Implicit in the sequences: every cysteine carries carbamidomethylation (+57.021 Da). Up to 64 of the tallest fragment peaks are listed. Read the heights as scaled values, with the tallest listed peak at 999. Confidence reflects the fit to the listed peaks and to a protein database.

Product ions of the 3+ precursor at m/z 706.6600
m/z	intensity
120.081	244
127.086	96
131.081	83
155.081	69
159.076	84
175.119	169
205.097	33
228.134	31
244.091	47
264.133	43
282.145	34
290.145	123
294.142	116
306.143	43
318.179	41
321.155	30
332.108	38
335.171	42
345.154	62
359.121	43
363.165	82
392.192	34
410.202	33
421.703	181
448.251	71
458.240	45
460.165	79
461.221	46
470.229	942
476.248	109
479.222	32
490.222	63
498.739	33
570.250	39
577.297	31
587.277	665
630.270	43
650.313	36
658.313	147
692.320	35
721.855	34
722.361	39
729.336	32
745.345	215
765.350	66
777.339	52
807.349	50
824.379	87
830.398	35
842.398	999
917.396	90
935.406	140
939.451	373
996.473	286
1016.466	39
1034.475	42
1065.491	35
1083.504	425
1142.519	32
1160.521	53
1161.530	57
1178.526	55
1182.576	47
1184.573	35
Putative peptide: SAFGLTDDQVSGPPSAPAEDR at M+1
Certainty: 90%
Mods: none; Monoisotopic mass: 2115.9709 Da; Explained intensity: 92%; Bonds covered: 18 of 20; Protein match: Protein TFG (TFG, Q92734); Observed mass: 2116.958 Da (M+1 peak)
Peak annotations: 120.081 -> F immonium; 127.086 -> int GP-CO; 131.081 -> a(2); 155.081 -> int GP; 159.076 -> b(2); 175.119 -> y(1); 205.097 -> int FG; 228.134 -> int QV; 244.091 -> int DQ; 264.133 -> int PPS-H2O; 282.145 -> int PPS; 290.145 -> y(2); 294.142 -> y(5)++; 306.143 -> b(3); 318.179 -> int FGL; 332.108 -> int TDD; 335.171 -> a(4); 345.154 -> b(4)-H2O; 359.121 -> int DDQ; 363.165 -> b(4); 421.703 -> y(8)++; 448.251 -> a(5); 458.240 -> b(5)-H2O; 460.165 -> int TDDQ; 461.221 -> y(9)-H2O++; 470.229 -> y(9)++; 476.248 -> b(5); 490.222 -> y(4); 498.739 -> y(10)++; 570.250 -> y(5)-NH3; 577.297 -> b(6); 587.277 -> y(5); 658.313 -> y(6); 692.320 -> b(7); 745.345 -> y(7); 807.349 -> b(8); 842.398 -> y(8); 917.396 -> b(9)-H2O; 935.406 -> b(9); 939.451 -> y(9); 996.473 -> y(10); 1016.466 -> b(10)-H2O; 1034.475 -> b(10); 1065.491 -> y(11)-H2O; 1083.504 -> y(11); 1160.521 -> b(12)-H2O; 1161.530 -> b(12)-H2O iso1; 1178.526 -> b(12); 1182.576 -> y(12)

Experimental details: Organism of origin: Homo sapiens. Fragmentation was carried out by HCD.